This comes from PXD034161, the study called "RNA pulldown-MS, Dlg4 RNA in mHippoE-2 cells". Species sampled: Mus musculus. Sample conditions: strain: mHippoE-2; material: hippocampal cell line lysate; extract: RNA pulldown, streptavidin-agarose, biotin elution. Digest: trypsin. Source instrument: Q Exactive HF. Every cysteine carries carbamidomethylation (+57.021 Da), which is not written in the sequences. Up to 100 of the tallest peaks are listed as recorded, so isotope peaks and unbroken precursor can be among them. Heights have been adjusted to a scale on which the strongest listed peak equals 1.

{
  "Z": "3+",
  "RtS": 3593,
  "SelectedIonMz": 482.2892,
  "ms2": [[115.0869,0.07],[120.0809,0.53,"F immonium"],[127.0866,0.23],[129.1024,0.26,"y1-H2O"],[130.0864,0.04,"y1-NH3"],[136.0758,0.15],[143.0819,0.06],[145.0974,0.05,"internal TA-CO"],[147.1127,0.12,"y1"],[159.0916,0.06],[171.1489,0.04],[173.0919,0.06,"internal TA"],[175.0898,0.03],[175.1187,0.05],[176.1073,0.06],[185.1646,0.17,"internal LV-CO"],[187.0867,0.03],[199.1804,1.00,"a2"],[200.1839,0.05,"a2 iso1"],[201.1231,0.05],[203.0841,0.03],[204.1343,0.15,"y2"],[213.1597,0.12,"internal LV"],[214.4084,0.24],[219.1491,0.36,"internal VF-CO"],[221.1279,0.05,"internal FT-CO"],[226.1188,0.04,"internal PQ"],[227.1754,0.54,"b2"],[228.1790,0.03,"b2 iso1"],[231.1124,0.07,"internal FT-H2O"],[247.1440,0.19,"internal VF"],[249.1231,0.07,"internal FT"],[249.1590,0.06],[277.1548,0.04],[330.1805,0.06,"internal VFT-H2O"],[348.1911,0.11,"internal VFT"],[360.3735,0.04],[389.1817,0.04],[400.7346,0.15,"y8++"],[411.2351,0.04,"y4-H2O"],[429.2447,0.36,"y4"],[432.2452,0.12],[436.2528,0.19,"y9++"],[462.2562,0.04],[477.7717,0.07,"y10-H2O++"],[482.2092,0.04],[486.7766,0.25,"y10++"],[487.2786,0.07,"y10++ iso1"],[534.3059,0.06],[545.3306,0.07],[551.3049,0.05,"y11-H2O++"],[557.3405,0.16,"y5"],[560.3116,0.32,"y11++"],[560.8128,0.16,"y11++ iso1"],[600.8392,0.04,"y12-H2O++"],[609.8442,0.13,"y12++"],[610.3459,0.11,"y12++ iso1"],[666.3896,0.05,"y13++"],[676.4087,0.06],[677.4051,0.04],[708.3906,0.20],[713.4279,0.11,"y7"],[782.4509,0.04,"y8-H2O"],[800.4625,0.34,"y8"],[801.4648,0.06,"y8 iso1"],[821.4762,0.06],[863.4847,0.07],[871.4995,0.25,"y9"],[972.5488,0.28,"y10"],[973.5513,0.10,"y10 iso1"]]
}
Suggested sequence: LLVFTASGVKPQGK
Reliability: very high, 99%
Competing matches: none
Mods: none
Formula: C67H113N17O18
Theoretical neutral mass: 1443.8449 Da
Error: +0.6 ppm
Matched intensity: 78%
Protein: Bifunctional polynucleotide phosphatase/kinase (Pnkp, Q9JLV6)
Protein positions: 152-165
Taxon: Mus musculus
Observed mass: 1443.846 Da